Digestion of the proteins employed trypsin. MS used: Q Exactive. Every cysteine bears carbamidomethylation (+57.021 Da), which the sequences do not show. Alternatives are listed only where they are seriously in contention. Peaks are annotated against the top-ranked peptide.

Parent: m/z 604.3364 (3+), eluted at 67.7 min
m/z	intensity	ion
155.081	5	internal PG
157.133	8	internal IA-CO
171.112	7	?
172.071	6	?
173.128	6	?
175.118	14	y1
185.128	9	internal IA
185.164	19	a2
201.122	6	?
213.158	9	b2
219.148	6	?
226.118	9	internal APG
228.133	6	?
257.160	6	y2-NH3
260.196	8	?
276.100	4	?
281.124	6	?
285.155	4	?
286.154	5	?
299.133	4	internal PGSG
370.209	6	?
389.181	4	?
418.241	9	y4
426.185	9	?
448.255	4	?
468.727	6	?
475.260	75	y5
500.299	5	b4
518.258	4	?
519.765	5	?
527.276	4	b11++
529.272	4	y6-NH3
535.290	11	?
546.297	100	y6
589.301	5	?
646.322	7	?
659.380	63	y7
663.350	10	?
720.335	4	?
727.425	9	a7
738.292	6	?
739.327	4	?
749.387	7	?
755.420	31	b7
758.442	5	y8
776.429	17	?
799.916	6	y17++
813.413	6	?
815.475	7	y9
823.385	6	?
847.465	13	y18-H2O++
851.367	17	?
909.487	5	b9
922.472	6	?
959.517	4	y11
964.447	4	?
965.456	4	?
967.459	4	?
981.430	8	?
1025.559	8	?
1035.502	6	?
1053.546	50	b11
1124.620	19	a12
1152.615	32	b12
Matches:
- VIMRPSAPGSGVIAGGSVR (99%)
PTMs: none | Formula: C77H135N25O23S | Calculated monoisotopic mass: 1809.9883 Da | Precursor error: -0.5 ppm | Share of listed intensity explained: 69% | Backbone bonds with an ion: 12 of 18 | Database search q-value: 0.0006 | Measured neutral mass: 1809.987 Da